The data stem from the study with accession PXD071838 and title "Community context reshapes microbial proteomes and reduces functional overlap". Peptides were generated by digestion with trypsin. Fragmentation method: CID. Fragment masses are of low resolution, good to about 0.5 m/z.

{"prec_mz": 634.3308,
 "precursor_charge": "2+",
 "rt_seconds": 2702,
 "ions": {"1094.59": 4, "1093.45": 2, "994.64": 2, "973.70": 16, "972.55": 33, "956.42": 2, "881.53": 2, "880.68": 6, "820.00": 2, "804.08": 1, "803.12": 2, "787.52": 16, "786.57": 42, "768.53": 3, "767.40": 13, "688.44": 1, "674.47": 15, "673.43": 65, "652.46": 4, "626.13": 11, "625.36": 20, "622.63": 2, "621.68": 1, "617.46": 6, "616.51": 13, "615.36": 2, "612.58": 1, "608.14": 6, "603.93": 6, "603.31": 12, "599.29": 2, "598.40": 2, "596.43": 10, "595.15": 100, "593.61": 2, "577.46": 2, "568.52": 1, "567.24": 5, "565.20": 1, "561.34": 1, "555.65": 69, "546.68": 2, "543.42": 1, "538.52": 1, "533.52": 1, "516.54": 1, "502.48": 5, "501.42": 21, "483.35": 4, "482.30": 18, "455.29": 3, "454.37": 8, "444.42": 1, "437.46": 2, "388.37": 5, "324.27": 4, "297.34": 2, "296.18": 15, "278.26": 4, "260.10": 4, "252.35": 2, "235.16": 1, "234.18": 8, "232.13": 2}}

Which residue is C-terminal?
Arginine (R)

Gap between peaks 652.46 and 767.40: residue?
Peak-to-peak difference 114.94; matches aspartate (D), residue mass 115.03.

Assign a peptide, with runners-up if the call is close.
  GTHWIGDINVR (prob. 99%)

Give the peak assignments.
278.26 b3-H2O | 296.18 b3 | 388.37 y3 | 454.37 a4 | 482.30 b4 | 501.42 y4 | 502.48 y4 13C | 555.65 y9++ | 598.40 y5-H2O | 616.51 y5 | 617.46 y5 13C | 625.36 p-H2O++ | 652.46 b6 | 673.43 y6 | 674.47 y6 13C | 767.40 b7 | 786.57 y7 | 787.52 y7 13C | 972.55 y8 | 973.70 y8 13C

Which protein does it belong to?
Formate acetyltransferase (SAMN02745229_02783, A0A1M5ZWD1, Butyrivibrio fibrisolvens), residues 20 to 30.

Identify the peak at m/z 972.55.
m/z: 972.55 | Ion: y8 | Description: the last 8 residues (WIGDINVR), charge 1+

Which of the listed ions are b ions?
b3, b4, b6 and b7.